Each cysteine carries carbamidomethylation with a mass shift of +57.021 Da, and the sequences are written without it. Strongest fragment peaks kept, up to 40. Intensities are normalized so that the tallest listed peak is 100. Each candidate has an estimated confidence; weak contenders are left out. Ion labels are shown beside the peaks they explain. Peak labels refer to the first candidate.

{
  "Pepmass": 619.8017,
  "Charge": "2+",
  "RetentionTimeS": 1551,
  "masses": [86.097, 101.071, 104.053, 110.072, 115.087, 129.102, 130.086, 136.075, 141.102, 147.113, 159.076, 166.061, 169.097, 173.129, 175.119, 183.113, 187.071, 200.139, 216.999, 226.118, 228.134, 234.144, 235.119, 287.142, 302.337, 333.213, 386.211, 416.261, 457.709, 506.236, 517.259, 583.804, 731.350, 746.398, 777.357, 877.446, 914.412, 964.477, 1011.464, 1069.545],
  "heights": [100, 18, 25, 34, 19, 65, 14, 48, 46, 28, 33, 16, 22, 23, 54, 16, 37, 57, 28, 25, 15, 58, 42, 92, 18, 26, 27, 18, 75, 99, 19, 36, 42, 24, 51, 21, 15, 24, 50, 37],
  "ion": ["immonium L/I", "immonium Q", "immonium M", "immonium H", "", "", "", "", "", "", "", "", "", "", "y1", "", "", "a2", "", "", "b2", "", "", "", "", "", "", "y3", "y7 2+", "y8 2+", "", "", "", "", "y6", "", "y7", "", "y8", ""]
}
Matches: {"NLPHMDDLQR": "99%"}
Chemical formula: C51H83N17O17S
Explained intensity: 41%
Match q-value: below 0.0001
Residues whose order the peaks leave open: N1-L2, M5-D7, L8-Q9

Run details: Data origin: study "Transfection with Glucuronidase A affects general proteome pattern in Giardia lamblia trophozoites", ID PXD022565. This one is from Giardia duodenalis assemblage B. The sample: strain: WBC6; material: trophozoites; genotype: wild type (untransfected); medium: modified TYI-S-33. Protease for the digest: trypsin. Spectra were acquired by HCD fragmentation; the instrument was Q Exactive HF.